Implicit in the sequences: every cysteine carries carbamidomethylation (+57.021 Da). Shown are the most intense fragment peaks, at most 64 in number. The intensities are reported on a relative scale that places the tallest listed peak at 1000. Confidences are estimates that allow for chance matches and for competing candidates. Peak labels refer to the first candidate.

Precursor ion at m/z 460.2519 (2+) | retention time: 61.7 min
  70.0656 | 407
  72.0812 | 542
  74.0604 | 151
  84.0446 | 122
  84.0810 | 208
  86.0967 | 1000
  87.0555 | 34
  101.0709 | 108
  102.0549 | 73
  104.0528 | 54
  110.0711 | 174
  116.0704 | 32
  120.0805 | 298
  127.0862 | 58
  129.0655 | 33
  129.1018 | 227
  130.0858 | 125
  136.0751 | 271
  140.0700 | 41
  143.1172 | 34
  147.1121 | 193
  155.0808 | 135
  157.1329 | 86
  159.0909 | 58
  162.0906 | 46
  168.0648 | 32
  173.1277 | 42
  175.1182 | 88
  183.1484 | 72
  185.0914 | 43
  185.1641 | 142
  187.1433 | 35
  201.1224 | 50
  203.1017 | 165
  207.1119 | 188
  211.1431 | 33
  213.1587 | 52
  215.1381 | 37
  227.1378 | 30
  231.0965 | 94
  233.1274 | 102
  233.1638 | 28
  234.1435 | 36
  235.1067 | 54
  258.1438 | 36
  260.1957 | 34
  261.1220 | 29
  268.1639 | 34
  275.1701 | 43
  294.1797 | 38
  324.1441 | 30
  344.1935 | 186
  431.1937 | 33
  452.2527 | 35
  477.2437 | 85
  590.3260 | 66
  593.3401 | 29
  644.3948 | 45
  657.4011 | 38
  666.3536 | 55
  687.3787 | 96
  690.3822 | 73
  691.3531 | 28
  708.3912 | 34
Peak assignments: 175.1182 = y1, 666.3536 = y6, 155.0808 = b2, 127.0862 = a2, 258.1438 = internal SGL, 70.0656 = immonium P, 72.0812 = immonium V, 86.0967 = immonium L/I, 120.0805 = immonium F
Top hit: GPVSGLSFR
Assignment confidence: 45%
Precursor neutral mass: 918.489 Da

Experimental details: This sample is of Sparus aurata origin. Experimental condition: material: skin mucus; treatment: hypoxia. The proteins had been digested by trypsin. Data acquired on Q Exactive.